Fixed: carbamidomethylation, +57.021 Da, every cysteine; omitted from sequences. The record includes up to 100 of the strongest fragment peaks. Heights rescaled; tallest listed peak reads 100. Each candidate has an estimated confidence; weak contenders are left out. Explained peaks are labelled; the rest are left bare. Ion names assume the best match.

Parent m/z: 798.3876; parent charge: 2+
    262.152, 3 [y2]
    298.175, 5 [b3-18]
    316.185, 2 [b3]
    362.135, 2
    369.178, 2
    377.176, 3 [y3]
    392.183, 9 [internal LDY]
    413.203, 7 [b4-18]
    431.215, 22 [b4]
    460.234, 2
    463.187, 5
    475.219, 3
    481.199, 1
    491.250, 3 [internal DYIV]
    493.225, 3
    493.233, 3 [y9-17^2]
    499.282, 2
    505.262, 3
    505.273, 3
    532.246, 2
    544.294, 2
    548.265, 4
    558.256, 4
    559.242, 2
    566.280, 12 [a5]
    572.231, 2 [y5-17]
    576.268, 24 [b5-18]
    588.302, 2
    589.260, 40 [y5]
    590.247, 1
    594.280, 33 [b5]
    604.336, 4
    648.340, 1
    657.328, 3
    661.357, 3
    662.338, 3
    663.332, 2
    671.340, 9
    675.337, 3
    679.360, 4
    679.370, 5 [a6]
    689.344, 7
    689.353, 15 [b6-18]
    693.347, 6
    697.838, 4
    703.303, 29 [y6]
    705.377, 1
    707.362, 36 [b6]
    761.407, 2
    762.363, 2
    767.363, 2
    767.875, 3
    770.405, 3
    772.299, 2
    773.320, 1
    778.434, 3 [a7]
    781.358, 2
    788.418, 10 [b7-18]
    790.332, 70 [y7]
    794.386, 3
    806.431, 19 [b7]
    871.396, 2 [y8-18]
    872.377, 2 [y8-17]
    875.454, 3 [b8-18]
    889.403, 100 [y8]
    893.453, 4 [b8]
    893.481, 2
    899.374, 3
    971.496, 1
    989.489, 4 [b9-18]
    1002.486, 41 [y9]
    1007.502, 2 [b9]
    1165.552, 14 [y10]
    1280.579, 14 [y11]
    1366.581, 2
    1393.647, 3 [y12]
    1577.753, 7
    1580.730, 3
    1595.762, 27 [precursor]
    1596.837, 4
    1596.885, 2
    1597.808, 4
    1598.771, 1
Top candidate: TTLDYIVSNPDDSR - 99%
Modified residues: none
Neutral mass: 1594.761 Da

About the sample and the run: Protein digestion was performed with trypsin. The instrument used was timsTOF HT.